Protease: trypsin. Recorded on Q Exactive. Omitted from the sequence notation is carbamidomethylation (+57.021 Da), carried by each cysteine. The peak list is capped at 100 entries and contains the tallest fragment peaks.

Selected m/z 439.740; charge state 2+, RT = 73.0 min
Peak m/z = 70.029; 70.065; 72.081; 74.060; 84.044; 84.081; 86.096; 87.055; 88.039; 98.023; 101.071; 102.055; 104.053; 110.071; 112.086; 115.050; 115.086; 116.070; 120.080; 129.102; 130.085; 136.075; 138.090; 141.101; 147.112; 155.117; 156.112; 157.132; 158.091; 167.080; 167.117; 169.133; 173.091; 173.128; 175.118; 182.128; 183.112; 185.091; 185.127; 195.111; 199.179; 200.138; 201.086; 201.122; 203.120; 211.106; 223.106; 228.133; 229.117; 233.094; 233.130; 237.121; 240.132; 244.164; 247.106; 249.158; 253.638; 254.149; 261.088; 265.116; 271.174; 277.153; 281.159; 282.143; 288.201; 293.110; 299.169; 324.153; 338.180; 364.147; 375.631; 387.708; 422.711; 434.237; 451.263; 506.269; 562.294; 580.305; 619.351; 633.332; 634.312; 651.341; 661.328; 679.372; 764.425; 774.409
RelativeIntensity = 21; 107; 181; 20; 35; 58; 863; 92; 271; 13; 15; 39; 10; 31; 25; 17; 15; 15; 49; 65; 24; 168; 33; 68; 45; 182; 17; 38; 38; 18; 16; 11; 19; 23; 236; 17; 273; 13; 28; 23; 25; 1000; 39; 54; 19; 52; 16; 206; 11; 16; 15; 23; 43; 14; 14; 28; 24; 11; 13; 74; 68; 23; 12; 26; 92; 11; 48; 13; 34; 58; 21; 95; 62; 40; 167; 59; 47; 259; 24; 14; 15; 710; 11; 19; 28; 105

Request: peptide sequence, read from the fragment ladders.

Converting the precursor at m/z 439.740 (2+) to neutral mass gives 877.465 Da.

y series, read from the C-terminus, beginning at water plus a proton (19.018):
y1 175.118: +156.100 = R
y2 288.201: +113.083 = L/I
y3 451.263: +163.062 = Y
y4 580.305: +129.042 = E
y5 651.341: +71.036 = A
y6 764.425: +113.084 = L/I
From: last y ion; to: whole peptide (MH+); difference: 114.05 = N

b series, N-terminal end first, starting from the mass of a proton (1.007):
b2 228.133: +227.126 = a mass that would fit A + R, or L/I + N, or Q + V
b3 299.169: +71.036 = A

We match the spectrum to NLAEYLR, calculated mass 877.466 Da. The ladders do not distinguish L from I.

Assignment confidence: 0.99
Interpreted peaks: 84.044 = immonium E-H2O, 86.096 = immonium L/I, 87.055 = a1, 102.055 = immonium E, 112.086 = immonium R-NH3, 136.075 = immonium Y, 157.132 = int(LA-CO), 158.091 = y1-NH3, 173.091 = int(AE-CO), 175.118 = y1, 185.127 = int(LA), 200.138 = a2, 201.086 = int(AE), 211.106 = b2-NH3, 228.133 = b2, 249.158 = int(YL-CO), 265.116 = int(EY-CO), 271.174 = a3, 277.153 = int(YL), 281.159 = b3-H2O, 282.143 = b3-NH3, 288.201 = y2, 293.110 = int(EY), 299.169 = b3, 364.147 = int(AEY), 434.237 = y3-NH3, 451.263 = y3, 562.294 = y4-H2O, 580.305 = y4, 633.332 = y5-H2O, 634.312 = y5-NH3, 651.341 = y5, 764.425 = y6